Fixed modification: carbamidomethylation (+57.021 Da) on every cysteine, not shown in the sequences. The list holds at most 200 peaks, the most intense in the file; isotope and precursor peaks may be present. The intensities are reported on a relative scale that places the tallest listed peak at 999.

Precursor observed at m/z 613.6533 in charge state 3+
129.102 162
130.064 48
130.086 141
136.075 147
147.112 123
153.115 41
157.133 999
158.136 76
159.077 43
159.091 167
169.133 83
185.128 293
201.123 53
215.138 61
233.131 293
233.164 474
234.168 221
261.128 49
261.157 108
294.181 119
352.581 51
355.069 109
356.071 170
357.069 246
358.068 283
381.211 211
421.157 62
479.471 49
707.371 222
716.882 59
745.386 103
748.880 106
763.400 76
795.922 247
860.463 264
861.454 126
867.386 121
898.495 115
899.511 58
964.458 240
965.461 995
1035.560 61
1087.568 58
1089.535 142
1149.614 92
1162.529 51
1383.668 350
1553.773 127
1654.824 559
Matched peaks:
| m/z | ion |
|---|---|
| 147.11 | y1 +K |
| 294.18 | y2 +F |
| 381.21 | y3 +S |
| 898.50 | y8 |
| 1035.56 | y9 +H |
| 1383.67 | y13 |
| 748.88 | y14++ +L |
| 1553.77 | y15 +G |
| 1654.82 | y16 +T |
| 185.13 | b2 +AI |
| 129.10 | y1-H2O |
| 130.09 | y1-NH3 |
| 716.88 | y14-CH4SO++ |
| 157.13 | a2 |
| 136.08 | imm. Y |
| 158.14 | a2 isotope |
ID: AITGLSM(ox)GGHGALYLSFK
Assignment confidence: confident
Mods: oxidation on M7
Calculated mass: 1837.9397 Da
Error: -0.9 ppm
From protein: Candidate esterase Carbohydrate esterase family 1 (Fjoh_4810, A5FAG7)
Protein positions: 135-152
Protein's organism: Flavobacterium johnsoniae
Measured neutral mass: 1837.938 Da

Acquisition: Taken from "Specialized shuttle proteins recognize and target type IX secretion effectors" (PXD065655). Species of origin: Flavobacterium johnsoniae. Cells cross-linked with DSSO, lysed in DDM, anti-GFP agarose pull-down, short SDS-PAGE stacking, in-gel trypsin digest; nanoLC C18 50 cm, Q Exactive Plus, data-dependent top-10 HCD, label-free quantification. Sample conditions: strain: CJ1827 (streptomycin-resistant derivative of ATCC 17061); material: cell lysate; medium: Casitone Yeast Extract (CYE); extract: anti-GFP co-immunoprecipitation after DSSO cross-linking. Peptides were generated by digestion with trypsin. Instrument = Q Exactive Plus. These are deconvoluted peaks, so an ion of higher charge, the precursor included, can appear at its 1+ m/z.